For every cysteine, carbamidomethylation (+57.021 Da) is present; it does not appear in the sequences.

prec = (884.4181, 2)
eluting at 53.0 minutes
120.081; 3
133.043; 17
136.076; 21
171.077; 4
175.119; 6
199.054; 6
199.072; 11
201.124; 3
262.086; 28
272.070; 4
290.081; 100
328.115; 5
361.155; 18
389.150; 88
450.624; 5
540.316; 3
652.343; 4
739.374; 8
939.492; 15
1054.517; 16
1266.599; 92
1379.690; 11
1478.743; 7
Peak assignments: 175.12 (y1), 652.34 (y5), 739.37 (y6), 939.49 (y8), 1054.52 (y9), 1266.60 (y11), 1379.69 (y12), 1478.74 (y13), 290.08 (b2), 389.15 (b3), 272.07 (b2-H2O), 133.04 (a1), 262.09 (a2), 361.16 (a3), 201.12 (internal TV), 328.12 (internal PDD), 136.08 (Imm-Y)
Proposed peptides:
1. CEVLPDDTVSSLYNR [99%]
Modified residues: only the fixed ones
Calculated mass: 1766.8145 Da
Matched intensity: 93%
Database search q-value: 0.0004
Source protein: 10-formyltetrahydrofolate dehydrogenase (ALDH1L1, H9H007)
Neutral mass: 1766.822 Da
Order taken from the database: C1-E2, P5-D6, T8-V9, S11-N14

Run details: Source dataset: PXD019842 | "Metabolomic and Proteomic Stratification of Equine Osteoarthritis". Sample organism: Equus caballus. The sample: material: synovial fluid; extract: ProteoMiner depleted. Enzyme: trypsin. Instrument used: Q Exactive.